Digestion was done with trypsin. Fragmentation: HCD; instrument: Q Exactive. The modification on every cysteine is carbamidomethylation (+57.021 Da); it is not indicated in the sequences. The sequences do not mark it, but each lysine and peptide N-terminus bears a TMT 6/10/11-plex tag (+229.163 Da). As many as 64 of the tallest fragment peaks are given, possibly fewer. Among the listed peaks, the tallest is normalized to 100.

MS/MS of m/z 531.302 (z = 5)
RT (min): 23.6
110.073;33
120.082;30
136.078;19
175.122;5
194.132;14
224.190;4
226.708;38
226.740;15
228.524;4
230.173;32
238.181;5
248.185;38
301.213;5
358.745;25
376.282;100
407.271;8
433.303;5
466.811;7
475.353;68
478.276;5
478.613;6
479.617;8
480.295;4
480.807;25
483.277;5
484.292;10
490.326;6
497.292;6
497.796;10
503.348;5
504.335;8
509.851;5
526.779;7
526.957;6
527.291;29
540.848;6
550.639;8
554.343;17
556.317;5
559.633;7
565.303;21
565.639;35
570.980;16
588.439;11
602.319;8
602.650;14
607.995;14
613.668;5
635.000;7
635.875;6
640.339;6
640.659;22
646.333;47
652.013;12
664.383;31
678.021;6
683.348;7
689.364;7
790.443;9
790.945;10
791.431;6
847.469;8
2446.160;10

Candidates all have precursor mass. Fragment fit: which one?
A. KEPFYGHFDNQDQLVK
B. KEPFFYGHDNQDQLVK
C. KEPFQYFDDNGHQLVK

B, which is KEPFFYGHDNQDQLVK.

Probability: 0.99
Peak labels: imm(H) at 110.073, imm(F) at 120.082, imm(Y) at 136.078, intact tag at 230.173, y2^2 at 238.181, b2^2 at 358.745, y1 at 376.282, b3^2 at 407.271, y2 at 475.353, y6^2 at 480.295, b4^2 at 480.807, b9^3 at 527.291, b5^2 at 554.343, b10^3 at 565.303, b10^3+i at 565.639, y3 at 588.439, b11^3 at 607.995, b6^2 at 635.875, b12^3 at 646.333, b7^2 at 664.383, y15^3 at 689.364, b9^2 at 790.443, b9^2+i at 790.945, b10^2 at 847.469